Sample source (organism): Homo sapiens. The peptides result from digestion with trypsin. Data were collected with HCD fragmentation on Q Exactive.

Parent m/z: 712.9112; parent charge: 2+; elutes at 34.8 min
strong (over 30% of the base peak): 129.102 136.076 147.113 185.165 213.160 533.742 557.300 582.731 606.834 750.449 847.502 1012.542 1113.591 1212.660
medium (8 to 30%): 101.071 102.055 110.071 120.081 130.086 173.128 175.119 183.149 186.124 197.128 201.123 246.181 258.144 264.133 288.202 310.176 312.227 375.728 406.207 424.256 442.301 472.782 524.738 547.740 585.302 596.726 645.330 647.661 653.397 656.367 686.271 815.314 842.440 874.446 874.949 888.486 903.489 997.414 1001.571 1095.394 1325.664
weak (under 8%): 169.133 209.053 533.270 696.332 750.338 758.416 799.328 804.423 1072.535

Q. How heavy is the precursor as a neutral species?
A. Subtract 1.00728 from the m/z and multiply the result by 2: 1423.808 Da.

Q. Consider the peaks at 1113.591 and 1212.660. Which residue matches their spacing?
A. The observed gap, 99.069, agrees with the residue mass of valine (V), 99.068.

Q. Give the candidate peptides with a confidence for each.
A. LVVTGLKEGAFYK (0.99)

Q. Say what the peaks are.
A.
102.055 imm(E)
120.081 imm(F)
129.102 y1-H2O
130.086 y1-NH3
136.076 imm(Y)
147.113 y1
185.165 a2
213.160 b2
258.144 int. VTG
310.176 y2
312.227 b3
557.300 y10^2
585.302 y5
606.834 y11^2
656.367 y12^2
696.332 y6-H2O
842.440 y7
1012.542 y9
1113.591 y10
1212.660 y11

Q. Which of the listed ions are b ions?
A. b2 and b3.